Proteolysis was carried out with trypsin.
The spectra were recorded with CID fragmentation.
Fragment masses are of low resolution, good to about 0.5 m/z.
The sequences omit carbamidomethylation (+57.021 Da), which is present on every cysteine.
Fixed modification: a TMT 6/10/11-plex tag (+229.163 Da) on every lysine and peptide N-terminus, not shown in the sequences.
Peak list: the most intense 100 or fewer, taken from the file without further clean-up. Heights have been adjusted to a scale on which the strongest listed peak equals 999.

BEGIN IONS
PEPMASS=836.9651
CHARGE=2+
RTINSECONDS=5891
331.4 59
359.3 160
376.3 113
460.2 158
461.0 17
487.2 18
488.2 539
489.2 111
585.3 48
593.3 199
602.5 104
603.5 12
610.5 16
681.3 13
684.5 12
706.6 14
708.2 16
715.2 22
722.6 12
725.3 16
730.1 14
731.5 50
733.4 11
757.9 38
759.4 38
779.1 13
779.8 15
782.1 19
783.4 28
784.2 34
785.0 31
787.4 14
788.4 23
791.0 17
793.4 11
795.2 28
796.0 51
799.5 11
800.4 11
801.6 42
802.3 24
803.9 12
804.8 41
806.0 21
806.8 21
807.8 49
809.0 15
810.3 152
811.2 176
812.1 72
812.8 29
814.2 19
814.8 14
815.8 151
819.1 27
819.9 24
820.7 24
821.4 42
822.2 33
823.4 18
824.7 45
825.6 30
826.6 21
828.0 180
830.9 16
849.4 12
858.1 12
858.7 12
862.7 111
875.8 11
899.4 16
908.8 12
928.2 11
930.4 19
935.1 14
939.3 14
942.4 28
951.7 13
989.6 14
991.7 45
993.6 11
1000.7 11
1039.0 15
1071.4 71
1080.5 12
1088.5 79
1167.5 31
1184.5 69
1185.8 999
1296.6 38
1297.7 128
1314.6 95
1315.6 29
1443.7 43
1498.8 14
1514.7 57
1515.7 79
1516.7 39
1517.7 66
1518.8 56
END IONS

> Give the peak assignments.
376.3 (y1 +K), 602.5 (y3 +LL), 731.5 (y4 +E), 862.7 (y5 +M), 991.7 (y6 +E), 1088.5 (y7 +P), 1185.8 (y8 +P), 593.3 (y8 2+), 1314.6 (y9 +E), 359.3 (b1 +E), 488.2 (b2 +E), 585.3 (b3 +P), 811.2 (b5 +PE), 942.4 (b6 +M), 1071.4 (b7 +E), 1184.5 (b8 +L), 1296.6 (y9-H2O), 331.4 (a1), 460.2 (a2), 783.4 (a5), 1297.7 (b9 or y9-NH3), 828.0 (parent-H2O 2+), 603.5 (y3 M+1), 812.1 (b5 M+1), 1315.6 (y9 M+1)

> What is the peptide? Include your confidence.
EEPPEMELLK
Probability correct: 99%

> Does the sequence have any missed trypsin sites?
Missed cleavages: none.

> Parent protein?
Trafficking protein particle complex 8 (Trappc8, A0A286YCX6), residues 1281 to 1290.

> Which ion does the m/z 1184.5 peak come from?
m/z 1184.5, ion b8, the first 8 residues (EEPPEMEL), charge 1+.

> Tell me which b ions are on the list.
b1, b2, b3, b5, b6, b7 and b8.